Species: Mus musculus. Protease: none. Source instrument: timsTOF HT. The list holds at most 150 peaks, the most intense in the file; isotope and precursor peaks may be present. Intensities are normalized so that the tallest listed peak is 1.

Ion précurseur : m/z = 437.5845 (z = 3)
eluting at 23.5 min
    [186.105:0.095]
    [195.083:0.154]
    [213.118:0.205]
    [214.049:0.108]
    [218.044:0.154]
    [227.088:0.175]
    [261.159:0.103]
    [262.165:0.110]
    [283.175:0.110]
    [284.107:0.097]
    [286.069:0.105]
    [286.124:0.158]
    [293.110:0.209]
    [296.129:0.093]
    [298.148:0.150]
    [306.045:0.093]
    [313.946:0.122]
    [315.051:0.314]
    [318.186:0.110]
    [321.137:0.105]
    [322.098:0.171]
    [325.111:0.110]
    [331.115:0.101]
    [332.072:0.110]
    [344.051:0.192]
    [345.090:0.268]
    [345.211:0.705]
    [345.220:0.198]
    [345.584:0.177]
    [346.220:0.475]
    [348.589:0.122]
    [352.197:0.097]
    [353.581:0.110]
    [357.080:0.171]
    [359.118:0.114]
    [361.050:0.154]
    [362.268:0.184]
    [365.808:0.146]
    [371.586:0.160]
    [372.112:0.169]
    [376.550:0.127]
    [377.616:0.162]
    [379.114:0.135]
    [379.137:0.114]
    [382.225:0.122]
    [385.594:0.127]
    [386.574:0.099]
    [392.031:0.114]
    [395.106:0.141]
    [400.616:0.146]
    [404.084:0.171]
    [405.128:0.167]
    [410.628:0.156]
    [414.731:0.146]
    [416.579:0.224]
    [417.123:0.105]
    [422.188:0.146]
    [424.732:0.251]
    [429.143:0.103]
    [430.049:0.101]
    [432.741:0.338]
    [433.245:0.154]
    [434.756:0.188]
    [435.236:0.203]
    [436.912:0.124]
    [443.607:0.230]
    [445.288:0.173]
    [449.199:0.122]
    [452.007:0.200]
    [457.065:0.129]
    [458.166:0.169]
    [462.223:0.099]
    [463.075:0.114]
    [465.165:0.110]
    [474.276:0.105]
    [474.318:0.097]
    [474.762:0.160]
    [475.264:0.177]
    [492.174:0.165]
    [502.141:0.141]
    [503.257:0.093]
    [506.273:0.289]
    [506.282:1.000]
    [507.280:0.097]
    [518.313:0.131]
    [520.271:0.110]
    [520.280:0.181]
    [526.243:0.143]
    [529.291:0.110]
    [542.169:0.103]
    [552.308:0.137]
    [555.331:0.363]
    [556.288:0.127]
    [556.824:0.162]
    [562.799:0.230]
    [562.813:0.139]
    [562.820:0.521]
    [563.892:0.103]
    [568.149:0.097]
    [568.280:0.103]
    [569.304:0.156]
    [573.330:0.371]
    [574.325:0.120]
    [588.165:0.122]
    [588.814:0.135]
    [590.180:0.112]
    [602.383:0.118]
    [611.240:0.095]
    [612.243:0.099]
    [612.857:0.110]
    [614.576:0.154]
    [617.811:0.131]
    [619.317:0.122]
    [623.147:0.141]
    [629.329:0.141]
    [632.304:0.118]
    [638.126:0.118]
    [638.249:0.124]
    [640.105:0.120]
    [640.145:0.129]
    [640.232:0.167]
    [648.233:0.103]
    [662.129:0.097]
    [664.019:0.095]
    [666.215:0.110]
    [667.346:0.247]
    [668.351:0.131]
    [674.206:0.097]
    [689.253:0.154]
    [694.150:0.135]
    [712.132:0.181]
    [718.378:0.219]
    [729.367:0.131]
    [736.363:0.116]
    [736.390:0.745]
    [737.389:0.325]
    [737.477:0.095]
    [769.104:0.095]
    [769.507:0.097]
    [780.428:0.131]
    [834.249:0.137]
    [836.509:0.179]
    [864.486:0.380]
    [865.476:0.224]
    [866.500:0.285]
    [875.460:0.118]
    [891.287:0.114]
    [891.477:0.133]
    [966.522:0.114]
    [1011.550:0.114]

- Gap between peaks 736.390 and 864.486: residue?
  Between the peaks lies a gap of 128.096, matching lysine (K), for which the residue mass is 128.095.

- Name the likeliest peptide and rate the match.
  SVIFKYEVPTK (confident, 99%)

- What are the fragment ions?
  y(3)	345.211
y(7) 2+	432.741
y(7) 2+ isotope	433.245
b(8)-H2O 2+	474.762
b(8)-NH3 2+	475.264
y(8) 2+	506.282
int KYEV	520.280
y(5)-NH3	556.288
y(9) 2+	562.820
int FKYE	568.280
y(5)	573.330
y(6)-H2O	718.378
y(6)	736.390
y(6) isotope	737.389
y(7)	864.486
b(8)	966.522
y(8)	1011.550

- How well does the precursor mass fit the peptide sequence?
  Calculation gives m/z 437.5833, hence an error of +2.7 ppm.

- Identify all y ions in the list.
  y3, y5, y6, y7, y8 and y9.

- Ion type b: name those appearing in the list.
  b8.

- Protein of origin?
  4'-phosphopantetheine phosphatase (Pank4, Q80YV4), residues 810 to 820.